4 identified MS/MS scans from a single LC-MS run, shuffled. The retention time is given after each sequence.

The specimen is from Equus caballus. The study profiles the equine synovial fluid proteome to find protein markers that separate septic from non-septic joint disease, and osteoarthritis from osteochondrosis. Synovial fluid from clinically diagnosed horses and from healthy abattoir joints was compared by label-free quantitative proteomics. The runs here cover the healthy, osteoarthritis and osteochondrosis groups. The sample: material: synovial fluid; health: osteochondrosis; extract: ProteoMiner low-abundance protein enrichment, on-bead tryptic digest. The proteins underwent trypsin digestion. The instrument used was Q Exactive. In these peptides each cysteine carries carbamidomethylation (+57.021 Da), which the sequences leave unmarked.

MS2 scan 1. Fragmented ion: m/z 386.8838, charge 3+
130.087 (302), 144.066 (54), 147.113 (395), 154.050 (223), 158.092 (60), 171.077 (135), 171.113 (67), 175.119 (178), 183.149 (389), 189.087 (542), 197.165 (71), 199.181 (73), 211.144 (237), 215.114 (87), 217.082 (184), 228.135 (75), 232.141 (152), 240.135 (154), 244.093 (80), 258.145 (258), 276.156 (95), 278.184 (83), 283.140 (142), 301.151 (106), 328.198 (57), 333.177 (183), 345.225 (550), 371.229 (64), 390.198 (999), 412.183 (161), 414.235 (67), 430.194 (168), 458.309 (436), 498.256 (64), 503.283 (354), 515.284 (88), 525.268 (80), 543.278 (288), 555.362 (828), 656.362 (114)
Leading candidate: GDKELLIGGEK
ID confidence: confident
Ion assignments: 130.087 y1-NH3, 147.113 y1, 171.113 internal-IG, 228.135 internal-IGG, 244.093 internal-GGE, 258.145 y2-H2O, 276.156 y2, 283.140 b3-H2O, 301.151 b3, 333.177 y3, 371.229 internal-KEL, 390.198 y4, 412.183 b4-H2O, 430.194 b4, 498.256 b10-NH3++, 503.283 y5, 515.284 a5, 525.268 b5-H2O, 543.278 b5, 656.362 b6
RT (min): 25.2

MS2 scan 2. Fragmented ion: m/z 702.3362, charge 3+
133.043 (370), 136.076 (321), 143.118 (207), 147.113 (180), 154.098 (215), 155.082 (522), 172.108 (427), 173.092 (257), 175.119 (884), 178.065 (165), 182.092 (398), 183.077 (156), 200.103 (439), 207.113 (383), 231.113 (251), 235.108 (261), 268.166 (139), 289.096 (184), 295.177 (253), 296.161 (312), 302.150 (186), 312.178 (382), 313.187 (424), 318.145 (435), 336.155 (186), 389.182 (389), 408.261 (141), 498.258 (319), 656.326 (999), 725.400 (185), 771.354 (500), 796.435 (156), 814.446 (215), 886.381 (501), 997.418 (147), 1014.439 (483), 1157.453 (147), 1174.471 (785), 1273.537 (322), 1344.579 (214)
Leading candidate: QALLSFTAVCQDDGTWHR
ID confidence: confident
Ion assignments: 133.043 C(cam) immonium, 155.082 internal-TA-H2O, 172.108 a2, 173.092 internal-TA, 175.119 y1, 182.092 b2-H2O, 183.077 b2-NH3, 200.103 b2, 207.113 internal-SF-CO, 235.108 internal-SF, 289.096 internal-CQ, 295.177 b3-H2O, 296.161 b3-NH3, 312.178 y2, 313.187 b3, 318.145 internal-SFT-H2O, 336.155 internal-SFT, 408.261 b4-H2O, 498.258 y3, 656.326 y5, 771.354 y6, 814.446 b8-H2O, 886.381 y7, 997.418 y8-NH3, 1014.439 y8, 1157.453 y9-NH3, 1174.471 y9, 1273.537 y10, 1344.579 y11
RT (min): 47.8

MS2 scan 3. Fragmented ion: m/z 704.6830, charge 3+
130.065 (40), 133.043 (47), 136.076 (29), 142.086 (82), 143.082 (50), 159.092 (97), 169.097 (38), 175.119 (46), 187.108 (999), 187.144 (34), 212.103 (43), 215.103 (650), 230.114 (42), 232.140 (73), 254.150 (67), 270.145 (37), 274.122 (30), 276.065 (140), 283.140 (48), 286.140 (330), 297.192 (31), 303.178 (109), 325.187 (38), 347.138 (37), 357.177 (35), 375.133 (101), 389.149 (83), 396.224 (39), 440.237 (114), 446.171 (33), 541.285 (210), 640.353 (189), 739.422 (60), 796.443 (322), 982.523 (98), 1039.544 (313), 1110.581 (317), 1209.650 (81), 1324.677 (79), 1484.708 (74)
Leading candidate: DVAAGTLCDVAGWGVVTHAGR
ID confidence: confident
Ion assignments: 133.043 C(cam) immonium, 143.082 internal-AA, 159.092 W immonium, 175.119 y1, 187.108 a2, 212.103 internal-AGT-H2O, 215.103 b2, 230.114 internal-AGT, 232.140 y2, 274.122 internal-LC, 276.065 internal-CD, 286.140 b3, 303.178 y3, 357.177 b4, 375.133 internal-CDV, 389.149 internal-LCD, 440.237 y4, 446.171 internal-CDVA, 541.285 y5, 640.353 y6, 739.422 y7, 796.443 y8, 982.523 y9, 1039.544 y10, 1110.581 y11, 1209.650 y12, 1324.677 y13, 1484.708 y14
RT (min): 51.2

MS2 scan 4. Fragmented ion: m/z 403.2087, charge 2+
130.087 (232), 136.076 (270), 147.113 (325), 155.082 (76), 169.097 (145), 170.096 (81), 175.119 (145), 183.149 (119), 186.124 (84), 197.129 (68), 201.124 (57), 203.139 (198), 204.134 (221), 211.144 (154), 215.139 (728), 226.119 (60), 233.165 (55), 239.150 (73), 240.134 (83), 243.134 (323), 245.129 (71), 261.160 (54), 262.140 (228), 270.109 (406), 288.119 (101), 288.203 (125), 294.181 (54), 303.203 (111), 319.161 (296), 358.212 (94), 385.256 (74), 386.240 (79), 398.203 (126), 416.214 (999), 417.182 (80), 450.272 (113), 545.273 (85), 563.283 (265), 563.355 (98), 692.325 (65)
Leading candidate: LEFPGDK
ID confidence: confident
Ion assignments: 130.087 y1-NH3, 147.113 y1, 155.082 internal-PG, 215.139 a2, 243.134 b2, 245.129 internal-FP, 262.140 y2, 270.109 internal-PGD, 319.161 y3, 398.203 y4-H2O, 416.214 y4, 545.273 y5-H2O, 563.283 y5, 692.325 y6
RT (min): 31.1